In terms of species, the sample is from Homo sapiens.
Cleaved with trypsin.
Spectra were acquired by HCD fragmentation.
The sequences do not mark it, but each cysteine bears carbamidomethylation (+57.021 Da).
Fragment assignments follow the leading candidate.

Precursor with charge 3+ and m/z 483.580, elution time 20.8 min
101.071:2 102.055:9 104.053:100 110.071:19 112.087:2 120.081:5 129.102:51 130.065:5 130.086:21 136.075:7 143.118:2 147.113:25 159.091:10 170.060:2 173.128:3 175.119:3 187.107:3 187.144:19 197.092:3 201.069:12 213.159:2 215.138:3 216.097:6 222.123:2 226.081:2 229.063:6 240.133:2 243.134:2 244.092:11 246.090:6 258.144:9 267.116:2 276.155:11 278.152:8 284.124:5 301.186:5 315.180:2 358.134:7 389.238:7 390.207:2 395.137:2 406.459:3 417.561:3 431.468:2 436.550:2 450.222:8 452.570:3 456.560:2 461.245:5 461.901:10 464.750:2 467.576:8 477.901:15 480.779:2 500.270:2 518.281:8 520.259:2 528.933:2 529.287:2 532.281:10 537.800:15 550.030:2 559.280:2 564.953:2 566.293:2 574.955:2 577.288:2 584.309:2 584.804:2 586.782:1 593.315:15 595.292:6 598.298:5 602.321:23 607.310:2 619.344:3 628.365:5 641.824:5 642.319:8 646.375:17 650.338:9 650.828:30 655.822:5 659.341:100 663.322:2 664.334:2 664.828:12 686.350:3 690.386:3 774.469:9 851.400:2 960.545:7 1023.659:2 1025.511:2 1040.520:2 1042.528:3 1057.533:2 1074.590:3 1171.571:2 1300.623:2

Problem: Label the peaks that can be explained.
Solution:
| m/z | ion |
|---|---|
| 147.11 | y1 +K |
| 276.16 | y2 +E |
| 389.24 | y3 +L |
| 518.28 | y4 +E |
| 646.38 | y5 +K |
| 774.47 | y6 +K |
| 960.55 | y7 +W |
| 480.78 | y7^2 |
| 1074.59 | y8 +N |
| 537.80 | y8^2 |
| 602.32 | y9^2 +E |
| 659.34 | y10^2 +N |
| 246.09 | b2 +MN |
| 129.10 | y1-H2O |
| 130.09 | y1-NH3 |
| 258.14 | y2-H2O |
| 500.27 | y4-H2O |
| 628.37 | y5-H2O |
| 315.18 | y5-NH3^2 |
| 529.29 | y8-NH3^2 |
| 593.32 | y9-H2O^2 |
| 650.34 | y10-H2O^2 |
| 650.83 | y10-NH3^2 |
| 229.06 | b2-NH3 |
| 477.90 | parent-NH3^3 |
| 215.14 | EL-CO internal |
| 216.10 | NE-CO internal |
| 226.08 | NE-H2O internal |
| 243.13 | EL internal |
| 244.09 | NE internal |
| 358.13 | NEN internal |
| 102.06 | imm(E) |
| 104.05 | imm(M) |
| 159.09 | imm(W) |

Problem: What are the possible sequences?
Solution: MNENWKKELEK (prob. 0.99)

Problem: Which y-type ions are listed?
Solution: y1, y2, y3, y4, y5, y6, y7, y8, y9 and y10.

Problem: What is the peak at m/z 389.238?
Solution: m/z 389.238 is assigned as y3, that is, the last 3 residues (LEK), charge 1+.